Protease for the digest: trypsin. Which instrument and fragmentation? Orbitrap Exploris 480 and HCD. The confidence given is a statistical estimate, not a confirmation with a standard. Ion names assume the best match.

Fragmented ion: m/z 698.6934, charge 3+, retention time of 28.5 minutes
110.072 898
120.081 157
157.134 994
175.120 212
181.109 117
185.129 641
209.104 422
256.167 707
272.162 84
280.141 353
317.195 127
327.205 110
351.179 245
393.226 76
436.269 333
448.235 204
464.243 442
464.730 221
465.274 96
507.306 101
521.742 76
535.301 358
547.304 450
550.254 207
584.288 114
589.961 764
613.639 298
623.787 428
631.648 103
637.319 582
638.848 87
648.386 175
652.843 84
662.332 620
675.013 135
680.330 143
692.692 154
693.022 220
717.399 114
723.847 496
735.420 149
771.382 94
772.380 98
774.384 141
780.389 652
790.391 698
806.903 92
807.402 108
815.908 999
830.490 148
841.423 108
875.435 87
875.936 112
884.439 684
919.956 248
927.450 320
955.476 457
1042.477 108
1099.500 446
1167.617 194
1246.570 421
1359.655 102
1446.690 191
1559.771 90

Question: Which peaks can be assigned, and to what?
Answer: 175.120 is y1; 317.195 is y3; 448.235 is y4; 547.304 is y5; 662.332 is y6; 790.391 is y7; 927.450 is y8; 1042.477 is y9; 521.742 is y9++; 1099.500 is y10; 550.254 is y10++; 1246.570 is y11; 623.787 is y11++; 1359.655 is y12; 680.330 is y12++; 1446.690 is y13; 723.847 is y13++; 1559.771 is y14; 780.389 is y14++; 815.908 is y15++; 884.439 is y16++; 919.956 is y17++; 613.639 is y17+++; 955.476 is y18++; 637.319 is y18+++; 675.013 is y19+++; 185.129 is b2; 256.167 is b3; 327.205 is b4; 535.301 is b6; 648.386 is b7; 735.420 is b8; 1167.617 is b12; 652.843 is b13++; 774.384 is b15++; 772.380 is y7-H2O; 771.382 is y14-H2O++; 806.903 is y15-H2O++; 807.402 is y15-NH3++; 875.435 is y16-H2O++; 830.490 is b9-H2O; 157.134 is a2; 507.306 is a6; 692.692 is precursor-H2O+++; 693.022 is precursor-NH3+++; 181.109 is int AH-CO; 209.104 is int AH; 272.162 is int ALS; 280.141 is int AAH; 351.179 is int AAHA; 393.226 is int IAAH; 110.072 is immonium H; 120.081 is immonium F; 875.936 is y16-H2O++ isotope

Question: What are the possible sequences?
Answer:
- AIAAHALSIFGDHQDVMAAR, 99%